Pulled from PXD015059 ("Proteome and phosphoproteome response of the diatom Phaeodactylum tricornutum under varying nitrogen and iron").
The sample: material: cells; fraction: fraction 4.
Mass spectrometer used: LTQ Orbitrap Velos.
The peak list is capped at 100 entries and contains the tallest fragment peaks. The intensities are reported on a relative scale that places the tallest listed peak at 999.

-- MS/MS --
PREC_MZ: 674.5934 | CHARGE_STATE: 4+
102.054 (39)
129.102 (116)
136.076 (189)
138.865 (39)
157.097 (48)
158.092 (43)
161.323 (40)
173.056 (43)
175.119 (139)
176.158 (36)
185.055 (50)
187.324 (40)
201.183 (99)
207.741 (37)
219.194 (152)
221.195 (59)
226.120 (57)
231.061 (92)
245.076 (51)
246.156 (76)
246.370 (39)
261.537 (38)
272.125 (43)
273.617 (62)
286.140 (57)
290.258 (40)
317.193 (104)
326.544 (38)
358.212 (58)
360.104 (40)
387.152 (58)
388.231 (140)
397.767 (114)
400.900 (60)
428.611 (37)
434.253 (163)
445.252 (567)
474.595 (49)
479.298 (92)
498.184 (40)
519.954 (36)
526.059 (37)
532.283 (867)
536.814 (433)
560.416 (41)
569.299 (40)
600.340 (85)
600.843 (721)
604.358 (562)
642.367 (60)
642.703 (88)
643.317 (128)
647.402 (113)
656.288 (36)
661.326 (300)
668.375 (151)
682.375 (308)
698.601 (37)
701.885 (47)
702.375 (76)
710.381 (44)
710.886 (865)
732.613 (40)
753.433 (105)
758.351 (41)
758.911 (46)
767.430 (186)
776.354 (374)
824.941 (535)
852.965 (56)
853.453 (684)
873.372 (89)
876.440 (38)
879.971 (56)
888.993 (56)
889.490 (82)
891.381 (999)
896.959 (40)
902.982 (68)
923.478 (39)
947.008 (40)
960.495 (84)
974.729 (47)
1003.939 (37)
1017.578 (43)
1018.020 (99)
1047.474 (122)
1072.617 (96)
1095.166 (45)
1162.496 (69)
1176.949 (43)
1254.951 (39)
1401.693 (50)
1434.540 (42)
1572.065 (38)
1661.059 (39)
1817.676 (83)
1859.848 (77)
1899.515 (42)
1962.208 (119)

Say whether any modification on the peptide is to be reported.
Yes, namely an iTRAQ 8-plex tag on the N-terminus and an iTRAQ 8-plex tag on K2.

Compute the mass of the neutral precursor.
First m/z − 1.00728, then × 4: 2694.344 Da.

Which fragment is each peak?
175.119: y1 +R, 246.156: y2 +A, 317.193: y3 +A, 388.231: y4 +A, 445.252: y5 +G, 532.283: y6 +S, 661.326: y7 +E, 776.354: y8 +D, 891.381: y9 +D, 1047.474: y11 +GV, 1162.496: y12 +D, 397.767: b2²⁺ +(itraq8)-GK(itraq8), 479.298: b3²⁺ +Y, 1072.617: b4 +D, 536.814: b4²⁺, 600.843: b5²⁺ +Q, 682.375: b6²⁺ +Y, 710.886: b7²⁺ +G, 767.430: b8²⁺ +L, 824.941: b9²⁺ +D, 853.453: b10²⁺ +G, 902.982: b11²⁺ +V, 960.495: b12²⁺ +D, 1018.020: b13²⁺ +D, 158.092: y1-NH3, 643.317: y7-H2O, 758.351: y8-H2O, 873.372: y9-H2O, 701.885: b7-H2O²⁺, 702.375: b7-NH3²⁺, 758.911: b8-NH3²⁺, 129.102: int. GV-CO, 157.097: int. GV, 173.056: int. DG, 231.061: int. DD, 245.076: int. DE, 272.125: int. DGV, 286.140: int. GLD, 360.104: int. DDE, 387.152: int. DGVD, 102.054: E immonium, 136.076: Y immonium

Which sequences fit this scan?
{"(itraq8)-GK(itraq8)YDQYGLDGVDDESGAAAR": 0.99}

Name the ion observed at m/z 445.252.
The peak at m/z 445.252 belongs to y5, i.e. the last 5 residues (GAAAR), charge 1+.

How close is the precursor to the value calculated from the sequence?
Against the calculated m/z of 674.5909, the error is +3.6 ppm.